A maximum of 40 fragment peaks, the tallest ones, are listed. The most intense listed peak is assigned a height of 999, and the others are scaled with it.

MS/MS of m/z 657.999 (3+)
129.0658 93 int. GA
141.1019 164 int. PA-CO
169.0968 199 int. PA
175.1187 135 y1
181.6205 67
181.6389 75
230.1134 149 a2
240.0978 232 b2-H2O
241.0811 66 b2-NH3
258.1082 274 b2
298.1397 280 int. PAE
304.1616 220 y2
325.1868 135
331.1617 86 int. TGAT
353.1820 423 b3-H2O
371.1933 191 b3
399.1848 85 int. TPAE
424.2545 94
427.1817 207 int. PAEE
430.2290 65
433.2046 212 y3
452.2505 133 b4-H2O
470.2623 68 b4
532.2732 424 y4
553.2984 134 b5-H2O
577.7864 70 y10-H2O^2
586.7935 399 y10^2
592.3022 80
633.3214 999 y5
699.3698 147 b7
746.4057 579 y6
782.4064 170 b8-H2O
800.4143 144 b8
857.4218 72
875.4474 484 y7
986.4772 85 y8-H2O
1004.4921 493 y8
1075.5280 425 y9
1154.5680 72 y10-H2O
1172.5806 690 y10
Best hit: EQLVTGATPAEELTVEER (confidence 0.99)
PTMs: none | Explained intensity: 94% | Cleavages seen: 14 of 17 | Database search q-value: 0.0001 | Precursor neutral mass: 1970.975 Da | Order not fixed by the main ion series: E1-Q2, T5-A7

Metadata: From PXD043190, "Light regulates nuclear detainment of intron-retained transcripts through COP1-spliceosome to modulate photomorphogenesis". The sample is from Arabidopsis thaliana. Sample details: genotype: DCS1 overexpression (YFP tag); treatment: immunoprecipitation bait DCS1 (YFP tag). The protease used was trypsin. Fragmentation: HCD; instrument: Orbitrap Fusion.